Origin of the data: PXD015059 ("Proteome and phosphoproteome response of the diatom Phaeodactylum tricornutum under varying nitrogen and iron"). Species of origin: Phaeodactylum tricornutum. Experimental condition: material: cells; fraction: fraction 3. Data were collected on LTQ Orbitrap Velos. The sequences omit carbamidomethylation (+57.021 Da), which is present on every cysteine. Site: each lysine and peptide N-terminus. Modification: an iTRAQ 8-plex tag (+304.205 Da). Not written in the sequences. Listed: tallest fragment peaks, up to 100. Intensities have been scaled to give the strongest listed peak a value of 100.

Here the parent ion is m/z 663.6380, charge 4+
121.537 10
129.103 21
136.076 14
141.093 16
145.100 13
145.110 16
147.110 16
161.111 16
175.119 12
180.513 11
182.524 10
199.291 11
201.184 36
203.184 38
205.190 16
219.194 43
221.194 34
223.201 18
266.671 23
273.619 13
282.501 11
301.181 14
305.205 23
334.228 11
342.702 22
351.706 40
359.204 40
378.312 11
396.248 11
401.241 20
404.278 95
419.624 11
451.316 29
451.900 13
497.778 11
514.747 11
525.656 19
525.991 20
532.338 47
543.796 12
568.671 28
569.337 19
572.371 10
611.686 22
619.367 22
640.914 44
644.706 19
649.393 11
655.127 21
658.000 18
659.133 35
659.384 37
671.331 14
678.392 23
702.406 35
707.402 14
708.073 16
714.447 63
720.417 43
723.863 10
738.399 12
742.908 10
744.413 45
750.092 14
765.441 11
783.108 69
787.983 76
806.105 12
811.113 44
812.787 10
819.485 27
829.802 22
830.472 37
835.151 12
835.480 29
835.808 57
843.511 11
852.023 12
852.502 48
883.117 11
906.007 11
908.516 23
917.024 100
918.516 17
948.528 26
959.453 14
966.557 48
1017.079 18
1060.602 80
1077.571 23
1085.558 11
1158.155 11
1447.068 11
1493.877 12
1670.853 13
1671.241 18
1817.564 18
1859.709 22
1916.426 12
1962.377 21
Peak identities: 175.119 y1; 359.204 y3; 404.278 b1; 525.656 y8 3+; 525.991 y8 3+ iso1; 532.338 b2; 568.671 y9 3+; 611.686 y10 3+; 619.367 b3; 640.914 y6 2+; 644.706 y11 3+; 659.133 parent-H2O 4+; 659.384 parent-NH3 4+; 678.392 y12 3+; 702.406 b4-H2O; 707.402 y13 3+; 714.447 y7 2+; 720.417 b4; 750.092 y14 3+; 787.983 y8 2+; 819.485 b5; 852.502 y9 2+; 908.516 y10-NH3 2+; 917.024 y10 2+; 948.528 b6; 966.557 y11 2+; 1017.079 y12 2+; 1060.602 y13 2+; 1077.571 b7
Sequences that fit:
#1 VQSTVEEFFGKKPSR, probability 0.99
Mods: only the fixed ones; Chemical formula: C99[13C]21H195N30[15N]3O33; Intensity explained: 45%; Backbone bonds with an ion: 11 of 14; Order not fixed by the main ion series: G10-K12, P13-S14